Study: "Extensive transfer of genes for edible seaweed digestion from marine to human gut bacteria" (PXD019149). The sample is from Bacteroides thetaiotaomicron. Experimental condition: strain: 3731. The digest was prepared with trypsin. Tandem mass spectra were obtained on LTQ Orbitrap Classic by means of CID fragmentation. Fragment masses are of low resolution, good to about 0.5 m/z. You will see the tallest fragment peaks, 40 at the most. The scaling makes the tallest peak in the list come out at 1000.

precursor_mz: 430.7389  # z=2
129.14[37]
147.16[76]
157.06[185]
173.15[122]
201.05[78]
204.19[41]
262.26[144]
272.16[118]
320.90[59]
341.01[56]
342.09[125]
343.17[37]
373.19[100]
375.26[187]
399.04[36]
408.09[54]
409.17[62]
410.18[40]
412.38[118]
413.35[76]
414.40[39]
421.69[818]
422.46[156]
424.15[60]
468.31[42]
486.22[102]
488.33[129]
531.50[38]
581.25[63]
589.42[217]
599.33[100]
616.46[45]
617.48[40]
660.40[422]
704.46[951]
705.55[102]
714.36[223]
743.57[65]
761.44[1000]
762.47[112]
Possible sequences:
1. VGDTLLDK | near certain, 99%
Precursor mass error: -2.1 ppm
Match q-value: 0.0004
Measured neutral mass: 859.463 Da
Order taken from the database: none
Fragment assignments:
y1 147.16
y2 262.26
y3 375.26
y4 488.33
y5 589.42
y6 704.46
y7 761.44
b2 157.06
b3 272.16
b4 373.19
b5 486.22
b6 599.33
b7 714.36
y7-H2O 743.57
b5-H2O 468.31
parent-H2O^2 421.69
y6 isotope 705.55
y7 isotope 762.47